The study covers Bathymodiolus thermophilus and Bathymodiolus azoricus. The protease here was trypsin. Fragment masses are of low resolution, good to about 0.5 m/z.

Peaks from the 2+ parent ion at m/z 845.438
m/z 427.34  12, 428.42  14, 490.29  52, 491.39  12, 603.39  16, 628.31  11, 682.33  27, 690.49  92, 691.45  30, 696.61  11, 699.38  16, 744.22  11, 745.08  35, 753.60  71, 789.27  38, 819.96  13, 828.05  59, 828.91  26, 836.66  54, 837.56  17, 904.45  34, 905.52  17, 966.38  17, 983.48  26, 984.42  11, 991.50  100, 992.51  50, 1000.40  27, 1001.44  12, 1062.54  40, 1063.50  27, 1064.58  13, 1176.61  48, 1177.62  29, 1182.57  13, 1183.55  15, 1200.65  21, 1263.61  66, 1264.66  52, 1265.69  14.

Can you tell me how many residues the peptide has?
16 amino acid residues.

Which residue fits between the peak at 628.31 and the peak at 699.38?
The spacing of 71.07 matches alanine (A), whose residue mass is 71.04.

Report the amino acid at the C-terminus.
Lysine [K].

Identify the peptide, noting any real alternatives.
IANQSNASDVSITEIK
Estimated confidence: 99%

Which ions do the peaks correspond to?
490.29 (y4) | 603.39 (y5) | 690.49 (y6) | 904.45 (y8) | 991.50 (y9) | 1062.54 (y10) | 1176.61 (y11) | 1263.61 (y12) | 696.61 (y13(2+)) | 753.60 (y14(2+)) | 427.34 (b4) | 628.31 (b6) | 699.38 (b7) | 1000.40 (b10) | 1200.65 (b12) | 682.33 (b7-NH3) | 983.48 (b10-NH3) | 1182.57 (b12-H2O) | 1183.55 (b12-NH3) | 789.27 (y7 or y15(2+)) | 836.66 (parent-H2O(2+)) | 491.39 (y4 M+1) | 691.45 (y6 M+1) | 905.52 (y8 M+1) | 984.42 (b10-NH3 M+1) | 992.51 (y9 M+1) | 1001.44 (b10 M+1) | 1063.50 (y10 M+1) | 1177.62 (y11 M+1) | 1264.66 (y12 M+1)

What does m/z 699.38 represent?
The ion b7 accounts for m/z 699.38: the first 7 residues (IANQSNA), charge 1+.